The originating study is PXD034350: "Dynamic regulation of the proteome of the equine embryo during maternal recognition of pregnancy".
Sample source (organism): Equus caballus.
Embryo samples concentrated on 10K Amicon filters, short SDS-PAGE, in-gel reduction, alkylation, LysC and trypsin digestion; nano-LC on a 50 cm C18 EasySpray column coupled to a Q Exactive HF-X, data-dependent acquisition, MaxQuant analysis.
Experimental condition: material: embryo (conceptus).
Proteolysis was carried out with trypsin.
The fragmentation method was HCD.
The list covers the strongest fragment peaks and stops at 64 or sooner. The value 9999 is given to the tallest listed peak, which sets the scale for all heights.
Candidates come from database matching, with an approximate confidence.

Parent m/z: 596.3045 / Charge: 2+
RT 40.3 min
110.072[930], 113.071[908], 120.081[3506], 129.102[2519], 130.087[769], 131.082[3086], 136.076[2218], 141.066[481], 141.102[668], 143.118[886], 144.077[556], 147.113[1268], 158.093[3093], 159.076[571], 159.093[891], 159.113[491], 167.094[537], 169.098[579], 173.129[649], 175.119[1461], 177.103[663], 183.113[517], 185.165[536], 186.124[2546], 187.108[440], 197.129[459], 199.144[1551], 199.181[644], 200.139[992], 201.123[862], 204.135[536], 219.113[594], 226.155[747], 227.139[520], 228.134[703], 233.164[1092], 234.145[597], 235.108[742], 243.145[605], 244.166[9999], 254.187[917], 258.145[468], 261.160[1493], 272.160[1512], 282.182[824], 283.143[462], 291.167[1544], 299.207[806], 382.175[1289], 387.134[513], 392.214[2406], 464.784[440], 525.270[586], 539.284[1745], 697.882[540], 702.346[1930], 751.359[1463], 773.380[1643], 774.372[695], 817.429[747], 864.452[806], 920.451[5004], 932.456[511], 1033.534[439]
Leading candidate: [Carbamidomethyl]-TIFAYFTGSK
Match confidence: likely
Neutral mass: 1190.594 Da
Labelled peaks:
147.113  y1
234.145  y2
291.167  y3
392.214  y4
539.284  y5
702.346  y6
773.380  y7
920.451  y8
1033.534  y9
159.076  b1
272.160  b2
129.102  y1-H2O
130.087  y1-NH3
131.082  a1
244.166  a2
219.113  FA internal
233.164  IF-CO internal
235.108  AY internal
261.160  IF internal
382.175  FAY internal
120.081  F immonium
136.076  Y immonium